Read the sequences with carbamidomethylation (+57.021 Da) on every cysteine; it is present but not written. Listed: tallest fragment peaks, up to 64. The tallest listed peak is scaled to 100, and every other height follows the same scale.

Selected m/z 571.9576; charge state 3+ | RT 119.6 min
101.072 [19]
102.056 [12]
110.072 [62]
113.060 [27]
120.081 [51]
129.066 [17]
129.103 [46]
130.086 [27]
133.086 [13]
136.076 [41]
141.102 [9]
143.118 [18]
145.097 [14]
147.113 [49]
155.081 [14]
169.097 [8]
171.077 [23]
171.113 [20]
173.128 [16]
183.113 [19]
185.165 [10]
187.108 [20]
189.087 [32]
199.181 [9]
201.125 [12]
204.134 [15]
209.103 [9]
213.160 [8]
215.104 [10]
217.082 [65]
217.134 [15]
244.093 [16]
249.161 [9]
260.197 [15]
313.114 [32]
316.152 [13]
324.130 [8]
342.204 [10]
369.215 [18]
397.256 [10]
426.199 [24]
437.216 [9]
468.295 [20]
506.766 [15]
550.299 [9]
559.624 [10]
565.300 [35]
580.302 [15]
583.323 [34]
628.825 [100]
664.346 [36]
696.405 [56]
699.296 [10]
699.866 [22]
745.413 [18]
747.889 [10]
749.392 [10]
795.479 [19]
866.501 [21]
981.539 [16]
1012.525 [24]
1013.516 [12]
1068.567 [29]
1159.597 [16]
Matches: {"TDVAAPFGGFKQSGFGK": 0.99}
PTMs: none
Chemical formula: C79H116N20O23
Mass error: -0.7 ppm
Matched intensity: 41%
Bond coverage: 8 of 16
Species: Homo sapiens
Stretches of unproven order: T1-D2, G8-F15
Peak assignments: 147.113 = y1, 204.134 = y2, 1012.525 = y10, 506.766 = y10++, 1159.597 = y11, 580.302 = y11++, 628.825 = y12++, 664.346 = y13++, 699.866 = y14++, 749.392 = y15++, 217.082 = b2, 316.152 = b3, 129.103 = y1-H2O, 130.086 = y1-NH3, 187.108 = y2-NH3, 189.087 = a2, 101.072 = imm. Q, 120.081 = imm. F

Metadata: Sample: Homo sapiens. The protein sample was treated with trypsin for digestion. Fragmented using HCD.